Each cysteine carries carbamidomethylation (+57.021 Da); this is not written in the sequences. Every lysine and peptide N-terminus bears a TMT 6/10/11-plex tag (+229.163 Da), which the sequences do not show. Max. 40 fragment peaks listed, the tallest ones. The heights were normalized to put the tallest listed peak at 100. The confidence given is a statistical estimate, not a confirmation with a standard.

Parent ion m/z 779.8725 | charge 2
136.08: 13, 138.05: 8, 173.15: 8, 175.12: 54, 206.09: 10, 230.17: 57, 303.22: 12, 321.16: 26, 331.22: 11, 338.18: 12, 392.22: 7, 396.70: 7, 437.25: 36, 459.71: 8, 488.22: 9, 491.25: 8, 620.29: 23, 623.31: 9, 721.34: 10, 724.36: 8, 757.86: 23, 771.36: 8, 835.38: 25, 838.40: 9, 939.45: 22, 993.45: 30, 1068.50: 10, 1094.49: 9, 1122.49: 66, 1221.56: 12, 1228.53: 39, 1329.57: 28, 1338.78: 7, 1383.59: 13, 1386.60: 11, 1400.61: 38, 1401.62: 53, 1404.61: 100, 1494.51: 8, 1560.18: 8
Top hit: TCETNTGEVYR (secure)
Calculated monoisotopic mass: 1557.7296 Da
Precursor mass error: +0.5 ppm
Explained intensity: 60%
Bonds covered: 10 of 10
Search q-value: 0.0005
Source protein: Small nuclear ribonucleoprotein Sm D3 (SNRPD3, P62318)
Species: Homo sapiens
Precursor neutral mass: 1557.730 Da
Order not shown by the fragments: none
Assigned peaks:
* 175.12 = y1 +R
* 338.18 = y2 +Y
* 437.25 = y3 +V
* 623.31 = y5 +GE
* 724.36 = y6 +T
* 838.40 = y7 +N
* 939.45 = y8 +T
* 1068.50 = y9 +E
* 1228.53 = y10 +C
* 331.22 = b1 +T
* 491.25 = b2 +C
* 620.29 = b3 +E
* 721.34 = b4 +T
* 835.38 = b5 +N
* 993.45 = b7 +TG
* 1122.49 = b8 +E
* 1221.56 = b9 +V
* 321.16 = y2-NH3
* 303.22 = a1
* 1094.49 = a8
* 771.36 = p-NH3^2
* 136.08 = Imm-Y
* 230.17 = cleaved tag

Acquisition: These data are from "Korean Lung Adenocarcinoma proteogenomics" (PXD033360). Organism(s): Homo sapiens. Sample conditions: material: lung tissue; clinical group: never-smoker lung adenocarcinoma without EGFR or ALK alteration; extract: tryptic peptides, high-pH reversed-phase fraction, global proteome; fraction: 9. Digest: trypsin. Instrument used: Q Exactive. Fragmentation used: HCD.